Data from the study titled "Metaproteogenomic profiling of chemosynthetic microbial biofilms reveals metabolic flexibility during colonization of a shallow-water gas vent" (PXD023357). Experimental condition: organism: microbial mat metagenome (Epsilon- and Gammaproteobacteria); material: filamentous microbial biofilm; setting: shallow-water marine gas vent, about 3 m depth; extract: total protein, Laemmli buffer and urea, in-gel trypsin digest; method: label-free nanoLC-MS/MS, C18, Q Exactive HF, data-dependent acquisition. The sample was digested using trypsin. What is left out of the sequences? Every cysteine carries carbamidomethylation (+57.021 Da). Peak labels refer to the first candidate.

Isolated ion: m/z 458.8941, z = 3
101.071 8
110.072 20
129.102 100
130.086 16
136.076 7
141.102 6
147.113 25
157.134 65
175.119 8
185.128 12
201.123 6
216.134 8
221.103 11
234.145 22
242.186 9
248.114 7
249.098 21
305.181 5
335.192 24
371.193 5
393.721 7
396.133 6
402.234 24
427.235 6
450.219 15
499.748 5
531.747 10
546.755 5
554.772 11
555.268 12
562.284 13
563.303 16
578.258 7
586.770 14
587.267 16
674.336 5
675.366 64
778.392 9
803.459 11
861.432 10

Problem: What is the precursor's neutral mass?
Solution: In daltons, 1373.660, from (m/z − 1.00728) × 3.

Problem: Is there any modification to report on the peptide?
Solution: Yes, it is modified: oxidation on M5.

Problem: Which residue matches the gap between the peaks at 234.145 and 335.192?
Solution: The interval measures 101.047 and matches threonine (T), residue mass 101.048.

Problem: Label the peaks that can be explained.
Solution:
- y1 +K, 147.113
- y2 +S, 234.145
- y3 +T, 335.192
- y4 +D, 450.219
- y5 +L, 563.303
- y7 +SQ, 778.392
- y9^2+ +HM[Oxidation], 531.747
- b2 +AL, 185.128
- y1-H2O, 129.102
- y1-NH3, 130.086
- y2-H2O, 216.134
- y6-NH3, 674.336
- y8-CH4SO, 861.432
- y9-CH4SO^2+, 499.748
- y10-H2O^2+, 586.770
- y10-NH3^2+, 587.267
- a2, 157.134
- imm. Q, 101.071
- imm. H, 110.072

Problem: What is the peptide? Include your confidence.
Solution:
  ALQHM[Oxidation]SQLDTSK (confidence 99%)